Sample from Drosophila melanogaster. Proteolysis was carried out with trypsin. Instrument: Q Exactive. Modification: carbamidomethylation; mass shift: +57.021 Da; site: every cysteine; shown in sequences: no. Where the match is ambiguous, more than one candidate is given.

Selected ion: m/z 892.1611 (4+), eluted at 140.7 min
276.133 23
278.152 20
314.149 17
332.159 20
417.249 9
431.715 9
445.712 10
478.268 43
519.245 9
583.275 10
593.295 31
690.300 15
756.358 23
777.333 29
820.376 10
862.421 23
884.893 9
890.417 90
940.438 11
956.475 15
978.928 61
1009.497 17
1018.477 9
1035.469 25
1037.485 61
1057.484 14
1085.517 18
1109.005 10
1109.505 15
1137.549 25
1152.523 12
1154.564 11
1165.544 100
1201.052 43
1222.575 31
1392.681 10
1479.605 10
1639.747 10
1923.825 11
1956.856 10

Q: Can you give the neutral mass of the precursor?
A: Mass (neutral) 3564.615 Da, computed as (m/z − 1.00728) × 4.

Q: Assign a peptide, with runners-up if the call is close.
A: FRCPESLFQPSFLGMESCGIHETVYN[Deamidated]SIMK, 99%

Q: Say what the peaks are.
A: 1165.544 is b9, 890.417 is b7, 978.928 is y17^2+, 1037.485 is b8, 1201.052 is y21^2+, 478.268 is y4, 593.295 is y5, 1222.575 is y10, 777.333 is b6, 1137.549 is a9, 1035.469 is y18^2+, 756.358 is y6, 276.133 is internal FQ, 862.421 is a7, 278.152 is y2, 332.159 is internal PSF, 1085.517 is y9, 1009.497 is a8, 314.149 is internal PSF-18, 1109.505 is y19^2+ M+1, 690.300 is b5, 956.475 is y8, 1152.523 is y20^2+, 445.712 is b7^2+, 1109.005 is y19^2+, 820.376 is y14^2+, 1956.856 is y17, 1639.747 is y14, 583.275 is b9^2+, 1392.681 is y12, 884.893 is y15^2+, 519.245 is b8^2+

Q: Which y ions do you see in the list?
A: y2, y4, y5, y6, y8, y9, y10, y12, y14, y15, y17, y18, y19, y20 and y21.

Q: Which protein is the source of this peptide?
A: Actin-87E (Act87E, P10981), residues 256 to 285; the same sequence is also encoded elsewhere (other genes: 3).